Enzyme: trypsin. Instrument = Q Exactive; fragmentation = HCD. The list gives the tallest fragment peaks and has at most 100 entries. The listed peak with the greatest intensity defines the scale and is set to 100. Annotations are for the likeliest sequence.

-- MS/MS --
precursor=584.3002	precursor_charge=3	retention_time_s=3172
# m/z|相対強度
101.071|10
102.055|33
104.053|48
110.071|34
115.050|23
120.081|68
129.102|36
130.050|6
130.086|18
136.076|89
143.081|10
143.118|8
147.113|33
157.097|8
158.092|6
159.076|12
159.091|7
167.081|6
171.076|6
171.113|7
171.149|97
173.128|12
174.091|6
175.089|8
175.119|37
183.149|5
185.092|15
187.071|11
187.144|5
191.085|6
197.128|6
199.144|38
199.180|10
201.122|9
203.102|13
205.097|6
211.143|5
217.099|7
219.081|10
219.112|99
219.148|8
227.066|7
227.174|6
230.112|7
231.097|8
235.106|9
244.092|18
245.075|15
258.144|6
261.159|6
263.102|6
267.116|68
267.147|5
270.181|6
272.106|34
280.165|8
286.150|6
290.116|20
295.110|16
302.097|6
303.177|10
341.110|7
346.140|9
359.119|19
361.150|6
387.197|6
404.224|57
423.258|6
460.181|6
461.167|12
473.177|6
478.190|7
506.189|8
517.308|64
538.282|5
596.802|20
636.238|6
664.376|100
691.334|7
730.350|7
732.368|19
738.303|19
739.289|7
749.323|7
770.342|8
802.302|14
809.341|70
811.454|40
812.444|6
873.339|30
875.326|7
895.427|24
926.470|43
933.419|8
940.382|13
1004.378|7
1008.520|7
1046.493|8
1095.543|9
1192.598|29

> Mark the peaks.
147.113 → y1
423.258 → y3
538.282 → y4
732.368 → y6
895.427 → y7
1008.520 → y8
1095.543 → y9
1192.598 → y10
596.802 → y10^2
199.144 → b2
270.181 → b3
129.102 → y1-18
130.086 → y1-17
171.149 → a2
258.144 → int VAS
272.106 → int ASM-18
290.116 → int ASM
473.177 → int YGHD
104.053 → imm M
110.071 → imm H
136.076 → imm Y

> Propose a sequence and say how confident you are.
#1 VVASMAPSIYGHDYIK (confidence 99%)

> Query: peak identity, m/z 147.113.
The m/z 147.113 peak is y1, meaning the last residue (K), charge 1+.

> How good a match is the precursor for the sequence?
theoretical_mz=584.2993; error=+1.6 ppm.

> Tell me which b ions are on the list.
b2 and b3.